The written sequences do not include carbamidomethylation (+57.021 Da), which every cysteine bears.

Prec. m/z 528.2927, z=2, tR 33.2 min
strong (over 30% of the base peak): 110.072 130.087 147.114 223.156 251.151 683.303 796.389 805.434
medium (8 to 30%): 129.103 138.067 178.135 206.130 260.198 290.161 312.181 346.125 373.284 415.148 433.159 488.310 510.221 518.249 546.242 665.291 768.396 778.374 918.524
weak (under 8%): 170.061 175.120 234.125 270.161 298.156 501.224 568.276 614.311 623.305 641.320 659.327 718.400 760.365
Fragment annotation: b2+ (251.15), immonium H (110.07), a2+ (223.16), b6+ (683.30), y7+ (805.43), y1+ (147.11), y1-NH3+ (130.09), b7+ (796.39), y1-H2O+ (129.10), y3+ (373.28), y2+ (260.20), internal-STED (433.16), y8+ (918.52), a7+ (768.40), b7-H2O+ (778.37), b6-H2O+ (665.29), internal-TED (346.13), y4+ (488.31), b5+ (568.28), y6+ (718.40)
Leading candidate: HLSTEDLIK
Confidence: very high, 99%
Modified residues: none; Molecular formula: C46H78N12O16; Calculated mass: 1054.5659 Da; Backbone bonds with an ion: 7 of 8; Protein: Centrosomal protein of 76 kDa (CEP76, Q8TAP6); Taxon: Homo sapiens; Observed mass: 1054.571 Da; Stretches of unproven order: T4-E5

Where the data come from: Origin (species): Homo sapiens. Peptide fragmentation: HCD.